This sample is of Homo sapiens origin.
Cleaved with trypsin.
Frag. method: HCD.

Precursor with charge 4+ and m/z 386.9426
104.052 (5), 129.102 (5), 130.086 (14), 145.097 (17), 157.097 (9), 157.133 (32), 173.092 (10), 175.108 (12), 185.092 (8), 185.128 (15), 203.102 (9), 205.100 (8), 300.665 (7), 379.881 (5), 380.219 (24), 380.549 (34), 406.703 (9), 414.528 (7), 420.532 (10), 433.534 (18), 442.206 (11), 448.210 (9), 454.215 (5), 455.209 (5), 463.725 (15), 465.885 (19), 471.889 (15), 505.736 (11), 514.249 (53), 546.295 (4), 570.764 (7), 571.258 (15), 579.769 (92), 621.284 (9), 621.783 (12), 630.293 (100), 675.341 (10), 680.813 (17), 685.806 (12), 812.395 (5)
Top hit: LATTMTNHEKNER
Estimated confidence: confident
PTMs: none
Molecular formula: C62H105N21O23S
Calculated mass: 1543.7413 Da
Mass error: +0.0 ppm
Bonds covered: 8 of 12
Assigned peaks:
104.052 5 immonium M
129.102 5 none
130.086 14 none
145.097 17 int. AT-CO
157.097 9 none
157.133 32 a2
173.092 10 int. AT
175.108 12 int. TT-CO
185.092 8 int. TT-H2O
185.128 15 b2
203.102 9 int. TT
205.100 8 none
300.665 7 none
379.881 5 none
380.219 24 none
380.549 34 none
406.703 9 y6²⁺
414.528 7 none
420.532 10 y10³⁺
433.534 18 none
442.206 11 none
448.210 9 none
454.215 5 y11³⁺
455.209 5 y7-NH3²⁺
463.725 15 y7²⁺
465.885 19 none
471.889 15 none
505.736 11 y8-NH3²⁺
514.249 53 y8²⁺
546.295 4 y4
570.764 7 y9-H2O²⁺
571.258 15 y9-NH3²⁺
579.769 92 y9²⁺
621.284 9 y10-H2O²⁺
621.783 12 y10-NH3²⁺
630.293 100 y10²⁺
675.341 10 y5
680.813 17 y11²⁺
685.806 12 none
812.395 5 y6